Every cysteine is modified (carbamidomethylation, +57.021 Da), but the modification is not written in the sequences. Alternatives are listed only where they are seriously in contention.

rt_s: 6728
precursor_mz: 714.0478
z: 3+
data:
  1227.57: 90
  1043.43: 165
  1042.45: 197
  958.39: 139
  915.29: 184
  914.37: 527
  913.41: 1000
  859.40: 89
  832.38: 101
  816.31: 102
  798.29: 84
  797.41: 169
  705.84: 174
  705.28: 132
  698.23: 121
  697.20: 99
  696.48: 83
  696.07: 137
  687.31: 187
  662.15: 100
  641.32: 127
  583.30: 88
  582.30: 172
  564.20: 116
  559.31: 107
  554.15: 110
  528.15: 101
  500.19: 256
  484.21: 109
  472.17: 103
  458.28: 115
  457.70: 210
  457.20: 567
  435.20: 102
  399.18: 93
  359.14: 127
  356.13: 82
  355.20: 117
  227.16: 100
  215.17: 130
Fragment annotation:
359.14: y3+
399.18: b9++
457.20: b5+
472.17: y4+
484.21: b11-H2O++
500.19: a6+
528.15: b6+
559.31: y5+
641.32: b7+
687.31: y6+
698.23: b8+
797.41: b9+
798.29: b9+ 13C
816.31: y7+
913.41: y8+
914.37: y8+ 13C
1042.45: y9+
1043.43: y9+ 13C
1227.57: b13+
Best candidate: LGGQTAIGVSTLEPEQSLSPR
Estimated probability: 99%
PTMs: none; Elemental formula: C91H154N26O33; Calculated monoisotopic mass: 2139.1172 Da; Error: +2.1 ppm; Matched intensity: 62%; Bond coverage: 12 of 20; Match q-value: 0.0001; Organism: Mus musculus; Observed mass: 2139.122 Da

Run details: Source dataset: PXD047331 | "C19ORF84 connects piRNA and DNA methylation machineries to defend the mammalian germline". The sample was taken from Mus musculus. Digestion of the proteins employed trypsin. Instrument: Orbitrap Fusion Lumos; fragmentation: HCD. Expect fragment mass errors of up to 0.5 m/z.